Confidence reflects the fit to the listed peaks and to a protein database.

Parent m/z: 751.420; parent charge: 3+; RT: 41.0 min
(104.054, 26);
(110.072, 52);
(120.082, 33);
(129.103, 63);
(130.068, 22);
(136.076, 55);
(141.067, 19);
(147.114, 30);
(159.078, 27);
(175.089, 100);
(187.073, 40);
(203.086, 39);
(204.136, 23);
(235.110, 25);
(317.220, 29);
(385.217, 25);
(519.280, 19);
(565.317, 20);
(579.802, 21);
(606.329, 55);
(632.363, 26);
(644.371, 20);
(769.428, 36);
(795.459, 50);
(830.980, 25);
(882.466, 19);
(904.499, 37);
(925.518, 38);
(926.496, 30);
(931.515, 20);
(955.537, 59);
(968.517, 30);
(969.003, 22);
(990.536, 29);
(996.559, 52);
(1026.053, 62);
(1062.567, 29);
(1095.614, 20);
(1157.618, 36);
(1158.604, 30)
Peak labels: y1 +K 147.114; y2 +G 204.136; y3 +L 317.220; y5 +SD 519.280; y6 +L 632.363; y7 +H 769.428; y7(2+) 385.217; y9 +GV 925.518; y10 +A 996.559; y11 +V 1095.614; b9 955.537; b10 +W(ox) 1157.618; b18(2+) 968.517; y1-H2O 129.103; a2 235.110; H immonium 110.072; F immonium 120.082
Sequences that fit:
1. DFGVRPLIGW(ox)VAGVHLSDLGK 0.90
Mods: oxidation on W10; Theoretical neutral mass: 2251.2113 Da; Explained intensity: 43%; Bond coverage: 10 of 20; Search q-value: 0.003; Protein match: Uncharacterized protein (C3Y92_01315, A0A4P6HLI5); Residues: 118-138; Precursor neutral mass: 2251.238 Da

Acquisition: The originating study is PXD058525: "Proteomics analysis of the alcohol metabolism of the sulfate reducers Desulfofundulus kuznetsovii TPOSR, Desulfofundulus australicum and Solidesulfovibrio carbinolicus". Sample details: material: cells; genotype: wild type; treatment: electron donor: methanol; dose: 20 mM; medium: sulfate basal medium with cobalt and vitamin B12; time: mid-exponential phase. Protease: trypsin. Data were collected with HCD fragmentation on Orbitrap Exploris 480.